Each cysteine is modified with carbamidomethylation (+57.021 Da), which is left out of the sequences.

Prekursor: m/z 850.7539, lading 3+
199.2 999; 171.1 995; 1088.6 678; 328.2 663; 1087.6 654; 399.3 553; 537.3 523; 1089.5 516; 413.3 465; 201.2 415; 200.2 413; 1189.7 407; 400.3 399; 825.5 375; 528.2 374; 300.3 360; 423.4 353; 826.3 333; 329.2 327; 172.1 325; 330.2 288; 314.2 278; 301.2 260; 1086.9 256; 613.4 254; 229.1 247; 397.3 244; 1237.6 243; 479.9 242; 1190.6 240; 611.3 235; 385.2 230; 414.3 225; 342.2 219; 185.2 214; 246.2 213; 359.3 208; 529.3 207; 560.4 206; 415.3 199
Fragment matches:
ion	m/z
y6++	385.2
y7 +G	825.5
y7++	413.3
y19++	1086.9
b8++	423.4
b9++ +L	479.9
Candidates, best first:
1. LHGAHTVELNLEPSQVGSEFEEK (possible, 50%)
2. IDIVCWTRQQMEGHMHKPRK (unlikely, 5%)
Neutral mass: 2549.240 Da

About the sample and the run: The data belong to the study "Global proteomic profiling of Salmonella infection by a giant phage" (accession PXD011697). Organism: Salmonella phage SPN3US. Recorded for this sample: material: cells; medium: M9CA medium with glucose. Proteolysis: trypsin. Tandem mass spectra were obtained on Orbitrap Fusion Lumos. Fragment masses are of low resolution, good to about 0.5 m/z.